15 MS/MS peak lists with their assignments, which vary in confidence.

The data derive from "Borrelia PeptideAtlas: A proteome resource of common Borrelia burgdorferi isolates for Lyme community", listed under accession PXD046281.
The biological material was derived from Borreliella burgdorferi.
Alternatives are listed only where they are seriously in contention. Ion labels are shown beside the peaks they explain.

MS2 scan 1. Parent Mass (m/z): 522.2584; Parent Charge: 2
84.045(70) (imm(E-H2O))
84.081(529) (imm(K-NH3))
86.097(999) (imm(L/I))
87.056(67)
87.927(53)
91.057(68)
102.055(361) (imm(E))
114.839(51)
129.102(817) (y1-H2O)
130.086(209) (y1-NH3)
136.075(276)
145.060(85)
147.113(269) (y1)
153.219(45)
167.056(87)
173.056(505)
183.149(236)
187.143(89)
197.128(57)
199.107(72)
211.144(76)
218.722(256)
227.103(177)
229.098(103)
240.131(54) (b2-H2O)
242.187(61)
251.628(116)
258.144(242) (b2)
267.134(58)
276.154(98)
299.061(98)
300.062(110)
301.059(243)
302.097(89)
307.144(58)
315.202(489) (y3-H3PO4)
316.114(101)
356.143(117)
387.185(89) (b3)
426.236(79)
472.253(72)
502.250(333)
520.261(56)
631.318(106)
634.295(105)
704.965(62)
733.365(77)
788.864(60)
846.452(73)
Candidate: KEEQIS(ph)VK as its M+3 isotope (prob. 0.98)
Molecular formula: C41H74N11O18P | Intensity explained: 48% | Backbone bonds with an ion: 3 of 7

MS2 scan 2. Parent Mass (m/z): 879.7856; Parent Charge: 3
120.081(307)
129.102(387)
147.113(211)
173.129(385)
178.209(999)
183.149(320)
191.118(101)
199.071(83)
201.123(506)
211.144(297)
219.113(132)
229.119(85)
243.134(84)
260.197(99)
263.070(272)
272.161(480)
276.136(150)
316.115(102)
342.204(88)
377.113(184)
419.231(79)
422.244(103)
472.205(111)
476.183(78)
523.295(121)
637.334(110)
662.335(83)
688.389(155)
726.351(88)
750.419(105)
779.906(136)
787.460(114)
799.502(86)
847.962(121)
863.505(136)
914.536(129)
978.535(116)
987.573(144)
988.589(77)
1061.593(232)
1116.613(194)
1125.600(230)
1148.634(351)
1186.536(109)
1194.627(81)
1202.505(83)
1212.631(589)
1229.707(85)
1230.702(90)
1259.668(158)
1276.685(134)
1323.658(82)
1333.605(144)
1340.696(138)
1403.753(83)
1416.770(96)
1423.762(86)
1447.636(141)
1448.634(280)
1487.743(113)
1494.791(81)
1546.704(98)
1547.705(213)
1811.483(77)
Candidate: not identified

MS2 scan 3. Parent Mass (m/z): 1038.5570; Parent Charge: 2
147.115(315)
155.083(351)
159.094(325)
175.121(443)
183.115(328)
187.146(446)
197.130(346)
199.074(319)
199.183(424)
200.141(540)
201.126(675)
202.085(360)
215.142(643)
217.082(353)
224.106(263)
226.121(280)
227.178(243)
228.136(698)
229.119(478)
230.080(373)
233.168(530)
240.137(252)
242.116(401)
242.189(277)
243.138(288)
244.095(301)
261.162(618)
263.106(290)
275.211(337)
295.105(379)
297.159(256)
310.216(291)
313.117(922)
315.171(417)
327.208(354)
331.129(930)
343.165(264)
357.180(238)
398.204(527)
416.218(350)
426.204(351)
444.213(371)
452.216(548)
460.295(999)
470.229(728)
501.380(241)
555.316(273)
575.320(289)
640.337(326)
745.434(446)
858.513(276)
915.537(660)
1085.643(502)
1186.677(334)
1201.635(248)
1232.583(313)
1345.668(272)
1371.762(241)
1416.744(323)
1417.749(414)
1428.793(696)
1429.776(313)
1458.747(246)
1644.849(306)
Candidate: unassigned

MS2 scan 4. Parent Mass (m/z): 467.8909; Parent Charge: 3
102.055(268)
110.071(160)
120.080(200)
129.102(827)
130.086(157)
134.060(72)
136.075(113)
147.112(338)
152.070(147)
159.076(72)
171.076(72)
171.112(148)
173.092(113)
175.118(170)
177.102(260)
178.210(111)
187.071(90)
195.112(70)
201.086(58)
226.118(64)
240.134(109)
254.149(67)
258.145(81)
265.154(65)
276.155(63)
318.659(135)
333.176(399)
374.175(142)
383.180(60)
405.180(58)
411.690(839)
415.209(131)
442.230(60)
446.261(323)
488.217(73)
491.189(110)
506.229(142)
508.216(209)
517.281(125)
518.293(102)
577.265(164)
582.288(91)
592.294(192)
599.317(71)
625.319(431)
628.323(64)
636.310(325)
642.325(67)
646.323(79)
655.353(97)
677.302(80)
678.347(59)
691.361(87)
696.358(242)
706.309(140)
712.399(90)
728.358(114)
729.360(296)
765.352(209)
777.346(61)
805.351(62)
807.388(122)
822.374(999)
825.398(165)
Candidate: no confident match

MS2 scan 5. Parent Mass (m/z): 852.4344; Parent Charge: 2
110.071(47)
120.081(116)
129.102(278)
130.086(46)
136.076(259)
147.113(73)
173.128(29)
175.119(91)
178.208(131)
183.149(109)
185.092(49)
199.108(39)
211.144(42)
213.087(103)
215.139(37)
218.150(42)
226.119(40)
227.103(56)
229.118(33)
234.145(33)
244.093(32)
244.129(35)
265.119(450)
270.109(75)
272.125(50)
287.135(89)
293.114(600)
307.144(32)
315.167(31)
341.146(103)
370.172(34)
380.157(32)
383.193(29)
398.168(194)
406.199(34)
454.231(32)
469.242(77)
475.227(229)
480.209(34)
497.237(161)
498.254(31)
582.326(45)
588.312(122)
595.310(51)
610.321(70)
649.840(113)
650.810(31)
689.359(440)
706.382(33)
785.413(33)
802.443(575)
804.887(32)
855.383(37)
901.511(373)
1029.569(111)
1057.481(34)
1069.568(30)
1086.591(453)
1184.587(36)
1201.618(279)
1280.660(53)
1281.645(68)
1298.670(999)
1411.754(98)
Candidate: no confident match

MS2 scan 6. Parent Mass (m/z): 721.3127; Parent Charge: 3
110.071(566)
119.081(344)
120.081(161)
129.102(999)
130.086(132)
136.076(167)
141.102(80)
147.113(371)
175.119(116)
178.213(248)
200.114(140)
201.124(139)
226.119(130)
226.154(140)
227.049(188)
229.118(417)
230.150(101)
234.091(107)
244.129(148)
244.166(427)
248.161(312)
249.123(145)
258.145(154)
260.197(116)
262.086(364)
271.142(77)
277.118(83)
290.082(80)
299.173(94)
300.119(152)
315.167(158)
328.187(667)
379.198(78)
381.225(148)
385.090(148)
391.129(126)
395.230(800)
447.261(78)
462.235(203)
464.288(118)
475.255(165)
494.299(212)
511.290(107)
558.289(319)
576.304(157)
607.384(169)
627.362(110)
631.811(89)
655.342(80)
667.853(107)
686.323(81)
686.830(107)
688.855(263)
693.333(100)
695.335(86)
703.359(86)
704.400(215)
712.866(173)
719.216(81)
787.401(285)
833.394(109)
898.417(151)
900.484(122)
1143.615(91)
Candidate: no confident match

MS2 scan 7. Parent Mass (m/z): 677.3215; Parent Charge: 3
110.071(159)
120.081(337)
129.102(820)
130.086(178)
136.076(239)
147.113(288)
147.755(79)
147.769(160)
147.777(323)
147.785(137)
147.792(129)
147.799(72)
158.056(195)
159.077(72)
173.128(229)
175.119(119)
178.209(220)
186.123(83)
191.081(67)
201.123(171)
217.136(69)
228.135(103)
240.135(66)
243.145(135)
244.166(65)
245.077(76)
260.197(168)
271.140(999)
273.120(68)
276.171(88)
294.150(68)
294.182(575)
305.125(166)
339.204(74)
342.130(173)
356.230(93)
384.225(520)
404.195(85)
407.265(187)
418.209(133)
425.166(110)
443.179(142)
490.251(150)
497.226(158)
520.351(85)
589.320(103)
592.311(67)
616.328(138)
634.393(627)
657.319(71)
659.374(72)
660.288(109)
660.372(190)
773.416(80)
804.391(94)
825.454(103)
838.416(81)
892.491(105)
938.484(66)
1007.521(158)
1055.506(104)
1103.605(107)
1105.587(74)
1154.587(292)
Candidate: no reliable match

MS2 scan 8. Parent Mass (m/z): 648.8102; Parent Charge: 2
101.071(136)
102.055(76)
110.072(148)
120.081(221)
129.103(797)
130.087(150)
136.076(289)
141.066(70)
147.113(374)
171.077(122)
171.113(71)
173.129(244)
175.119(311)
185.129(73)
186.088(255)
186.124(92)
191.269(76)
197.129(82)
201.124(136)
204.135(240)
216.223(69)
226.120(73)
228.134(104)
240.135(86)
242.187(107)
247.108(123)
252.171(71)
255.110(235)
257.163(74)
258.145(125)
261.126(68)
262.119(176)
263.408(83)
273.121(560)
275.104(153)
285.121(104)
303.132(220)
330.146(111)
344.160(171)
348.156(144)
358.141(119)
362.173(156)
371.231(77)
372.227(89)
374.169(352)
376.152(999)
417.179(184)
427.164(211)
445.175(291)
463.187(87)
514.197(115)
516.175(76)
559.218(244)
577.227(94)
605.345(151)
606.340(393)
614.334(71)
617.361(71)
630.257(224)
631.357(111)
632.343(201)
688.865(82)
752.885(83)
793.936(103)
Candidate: unidentified

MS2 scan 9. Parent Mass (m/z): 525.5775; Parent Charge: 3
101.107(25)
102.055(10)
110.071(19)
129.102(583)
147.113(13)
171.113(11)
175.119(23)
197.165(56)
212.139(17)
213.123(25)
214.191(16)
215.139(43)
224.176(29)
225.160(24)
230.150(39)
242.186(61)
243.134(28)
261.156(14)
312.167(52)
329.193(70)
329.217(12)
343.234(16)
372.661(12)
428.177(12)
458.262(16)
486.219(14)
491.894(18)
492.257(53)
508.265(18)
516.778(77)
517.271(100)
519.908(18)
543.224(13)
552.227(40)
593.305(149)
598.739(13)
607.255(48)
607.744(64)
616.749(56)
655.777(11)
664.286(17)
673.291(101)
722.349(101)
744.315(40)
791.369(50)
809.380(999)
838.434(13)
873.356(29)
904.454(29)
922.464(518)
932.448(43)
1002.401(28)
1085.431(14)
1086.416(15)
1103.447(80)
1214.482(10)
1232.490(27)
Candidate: unassigned

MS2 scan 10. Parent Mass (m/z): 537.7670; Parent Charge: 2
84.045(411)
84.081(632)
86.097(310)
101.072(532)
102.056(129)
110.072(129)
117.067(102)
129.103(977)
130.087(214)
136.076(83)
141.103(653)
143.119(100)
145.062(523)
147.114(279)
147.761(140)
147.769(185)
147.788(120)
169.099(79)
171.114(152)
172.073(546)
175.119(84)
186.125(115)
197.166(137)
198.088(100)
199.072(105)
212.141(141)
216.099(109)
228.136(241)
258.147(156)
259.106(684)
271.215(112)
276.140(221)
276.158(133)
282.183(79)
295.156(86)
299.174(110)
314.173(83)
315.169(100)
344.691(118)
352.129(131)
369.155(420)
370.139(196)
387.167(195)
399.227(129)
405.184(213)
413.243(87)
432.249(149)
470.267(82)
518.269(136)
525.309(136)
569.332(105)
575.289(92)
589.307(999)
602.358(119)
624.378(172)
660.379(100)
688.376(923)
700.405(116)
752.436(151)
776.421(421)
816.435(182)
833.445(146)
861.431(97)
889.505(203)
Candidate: no reliable match

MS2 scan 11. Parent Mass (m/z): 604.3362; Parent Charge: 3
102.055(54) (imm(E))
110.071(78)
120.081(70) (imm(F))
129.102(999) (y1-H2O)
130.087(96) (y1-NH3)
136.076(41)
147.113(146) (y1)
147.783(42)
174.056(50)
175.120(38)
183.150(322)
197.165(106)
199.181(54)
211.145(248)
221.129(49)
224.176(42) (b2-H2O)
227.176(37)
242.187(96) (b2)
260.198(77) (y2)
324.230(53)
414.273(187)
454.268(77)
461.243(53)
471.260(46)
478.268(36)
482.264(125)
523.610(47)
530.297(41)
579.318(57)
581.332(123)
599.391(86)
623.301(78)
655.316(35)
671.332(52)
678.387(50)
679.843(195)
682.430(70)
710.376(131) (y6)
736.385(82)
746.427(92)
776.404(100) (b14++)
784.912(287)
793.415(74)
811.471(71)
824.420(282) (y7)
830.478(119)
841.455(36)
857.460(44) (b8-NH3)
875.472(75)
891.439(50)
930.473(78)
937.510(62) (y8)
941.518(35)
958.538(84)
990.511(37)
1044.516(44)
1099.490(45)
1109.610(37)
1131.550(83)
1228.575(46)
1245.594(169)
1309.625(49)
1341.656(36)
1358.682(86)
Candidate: KIAEIN(deam)GFLNIGS(ph)IIK (prob. 0.45) or KIAEINGFLNIGS(ph)IIK as its M+1 isotope (prob. 0.45)
The 1 Da shift has two readings: isotope or deamidation.

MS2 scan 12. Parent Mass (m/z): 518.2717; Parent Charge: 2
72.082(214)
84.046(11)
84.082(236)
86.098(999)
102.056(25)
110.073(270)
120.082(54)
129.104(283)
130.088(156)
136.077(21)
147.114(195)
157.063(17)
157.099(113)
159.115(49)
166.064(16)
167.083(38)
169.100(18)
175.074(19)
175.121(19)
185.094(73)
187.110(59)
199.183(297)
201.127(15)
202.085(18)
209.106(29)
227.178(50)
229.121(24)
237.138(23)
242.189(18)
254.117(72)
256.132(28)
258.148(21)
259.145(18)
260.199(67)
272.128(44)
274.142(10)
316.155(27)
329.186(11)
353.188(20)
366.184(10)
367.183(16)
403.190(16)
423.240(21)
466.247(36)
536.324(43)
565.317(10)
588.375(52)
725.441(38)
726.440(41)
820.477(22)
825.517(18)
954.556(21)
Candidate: unknown

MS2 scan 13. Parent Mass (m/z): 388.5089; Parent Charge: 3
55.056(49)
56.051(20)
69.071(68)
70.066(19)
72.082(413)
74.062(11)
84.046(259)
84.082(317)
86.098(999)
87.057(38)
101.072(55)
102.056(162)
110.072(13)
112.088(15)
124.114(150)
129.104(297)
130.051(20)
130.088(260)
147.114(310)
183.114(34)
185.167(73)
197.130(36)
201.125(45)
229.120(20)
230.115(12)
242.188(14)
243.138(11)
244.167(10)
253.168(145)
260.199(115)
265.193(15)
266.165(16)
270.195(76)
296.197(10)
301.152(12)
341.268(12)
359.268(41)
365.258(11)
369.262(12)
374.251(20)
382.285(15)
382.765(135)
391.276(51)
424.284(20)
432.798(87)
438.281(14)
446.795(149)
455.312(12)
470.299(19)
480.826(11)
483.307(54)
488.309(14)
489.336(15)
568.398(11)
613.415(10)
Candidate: no confident match

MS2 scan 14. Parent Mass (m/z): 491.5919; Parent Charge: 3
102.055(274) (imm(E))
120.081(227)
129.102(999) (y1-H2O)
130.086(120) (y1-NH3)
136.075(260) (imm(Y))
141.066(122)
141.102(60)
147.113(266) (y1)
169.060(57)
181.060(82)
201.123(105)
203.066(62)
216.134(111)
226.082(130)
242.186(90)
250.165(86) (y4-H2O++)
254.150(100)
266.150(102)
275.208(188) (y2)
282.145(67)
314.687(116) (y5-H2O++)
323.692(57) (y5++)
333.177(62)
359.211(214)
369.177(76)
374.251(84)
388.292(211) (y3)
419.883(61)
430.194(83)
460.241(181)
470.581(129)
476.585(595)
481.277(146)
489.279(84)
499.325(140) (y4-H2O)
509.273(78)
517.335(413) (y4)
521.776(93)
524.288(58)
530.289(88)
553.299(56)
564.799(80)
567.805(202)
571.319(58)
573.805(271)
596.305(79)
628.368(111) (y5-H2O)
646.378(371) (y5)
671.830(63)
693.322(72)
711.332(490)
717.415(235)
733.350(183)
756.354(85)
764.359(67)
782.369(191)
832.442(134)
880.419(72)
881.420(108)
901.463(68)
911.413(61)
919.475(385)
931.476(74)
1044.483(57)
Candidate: S(ph)YLNLREEIKK (prob. 0.75) or SY(ph)LNLREEIKK (prob. 0.25)
Positional isomers that this scan does not fully resolve.

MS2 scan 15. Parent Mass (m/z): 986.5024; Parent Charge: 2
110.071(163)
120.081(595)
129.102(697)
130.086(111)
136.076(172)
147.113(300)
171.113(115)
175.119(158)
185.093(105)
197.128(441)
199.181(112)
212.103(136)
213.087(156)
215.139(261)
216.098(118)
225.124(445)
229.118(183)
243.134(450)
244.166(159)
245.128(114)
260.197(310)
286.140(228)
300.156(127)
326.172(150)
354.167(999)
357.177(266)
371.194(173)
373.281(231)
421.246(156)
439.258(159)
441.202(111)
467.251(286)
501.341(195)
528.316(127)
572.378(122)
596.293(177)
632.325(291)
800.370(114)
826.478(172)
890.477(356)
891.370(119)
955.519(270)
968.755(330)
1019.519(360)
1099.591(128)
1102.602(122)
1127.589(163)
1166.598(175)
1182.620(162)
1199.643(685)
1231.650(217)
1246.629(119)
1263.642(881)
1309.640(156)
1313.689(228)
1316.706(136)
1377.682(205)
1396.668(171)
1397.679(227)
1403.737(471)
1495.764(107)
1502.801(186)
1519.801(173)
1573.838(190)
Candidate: unassigned